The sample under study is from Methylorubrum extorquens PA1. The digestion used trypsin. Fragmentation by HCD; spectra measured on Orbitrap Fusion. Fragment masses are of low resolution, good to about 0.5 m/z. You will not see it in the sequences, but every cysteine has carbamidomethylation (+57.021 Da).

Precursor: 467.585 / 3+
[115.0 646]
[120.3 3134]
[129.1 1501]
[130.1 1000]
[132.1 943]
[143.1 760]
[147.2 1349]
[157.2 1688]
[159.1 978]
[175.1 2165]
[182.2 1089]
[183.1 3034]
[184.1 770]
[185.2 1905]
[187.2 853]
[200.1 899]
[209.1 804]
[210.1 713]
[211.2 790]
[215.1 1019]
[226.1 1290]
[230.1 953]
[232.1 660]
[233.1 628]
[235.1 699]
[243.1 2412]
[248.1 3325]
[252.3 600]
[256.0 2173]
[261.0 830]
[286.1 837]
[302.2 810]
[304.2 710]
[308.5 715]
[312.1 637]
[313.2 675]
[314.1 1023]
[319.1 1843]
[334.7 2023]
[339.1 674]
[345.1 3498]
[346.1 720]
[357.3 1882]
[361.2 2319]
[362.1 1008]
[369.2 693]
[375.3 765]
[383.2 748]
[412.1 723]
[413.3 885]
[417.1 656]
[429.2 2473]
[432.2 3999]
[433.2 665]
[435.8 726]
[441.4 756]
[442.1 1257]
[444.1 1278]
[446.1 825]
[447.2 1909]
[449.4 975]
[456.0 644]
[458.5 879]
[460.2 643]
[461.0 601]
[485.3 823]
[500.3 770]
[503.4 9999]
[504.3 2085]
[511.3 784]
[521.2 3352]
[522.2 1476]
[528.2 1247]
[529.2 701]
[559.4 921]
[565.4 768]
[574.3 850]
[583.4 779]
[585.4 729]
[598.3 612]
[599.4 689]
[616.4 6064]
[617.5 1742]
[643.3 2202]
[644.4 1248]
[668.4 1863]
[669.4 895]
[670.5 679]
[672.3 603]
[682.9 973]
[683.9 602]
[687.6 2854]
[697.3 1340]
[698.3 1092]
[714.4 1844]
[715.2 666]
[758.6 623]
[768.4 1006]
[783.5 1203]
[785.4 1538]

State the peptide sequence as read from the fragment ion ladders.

The precursor ion (m/z 467.585, charge 3+) has a neutral mass of 1399.733 Da.

y series (read from the C-terminus; start 19.018, water plus a proton):
y1 147.2: +128.2 = K/Q
y2 248.1: +100.9 = T
y3 361.2: +113.1 = L/I
y4 432.2: +71.0 = A
y5 503.4: +71.2 = A
y6 616.4: +113.0 = L/I
y7 687.6: +71.2 = A
y8 758.6: +71.0 = A
From the final y ion to the whole peptide (MH+): 642.1 = an unread stretch

The b ladder begins at 1.007 (a proton) and is read from the N-terminus:
b2 243.1: +242.1 = a gap, perhaps E + L/I, or K/Q + N
b3 314.1: +71.0 = A
b4 429.2: +115.1 = D
b5 528.2: +99.0 = V
b6 643.3: +115.1 = D
b7 714.4: +71.1 = A
b8 785.4: +71.0 = A

The steps fix [242.1 Da]ADVDAALAALT(K/Q), where a mass stands for residues that they leave open. Read L as L or I.

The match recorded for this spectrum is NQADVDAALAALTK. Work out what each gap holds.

Gap 242.1 -> NQ (242.102)
Total: 1399.731 Da calculated, 1399.733 Da from the precursor.

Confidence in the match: 99%
Peak identities: 129.1 is y1-H2O+, 147.2 is y1+, 215.1 is a2+ or b4++, 226.1 is b2-NH3+, 243.1 is b2+, 248.1 is y2+, 286.1 is a3+, 314.1 is b3+, 361.2 is y3+, 429.2 is b4+, 432.2 is y4+, 433.2 is y4+ iso1, 485.3 is b10++ or y5-H2O+, 503.4 is y5+, 504.3 is y5+ iso1, 521.2 is b11++, 528.2 is b5+, 616.4 is y6+, 617.5 is y6+ iso1, 643.3 is b6+, 687.6 is y7+, 714.4 is b7+, 715.2 is b7+ iso1, 758.6 is y8+, 785.4 is b8+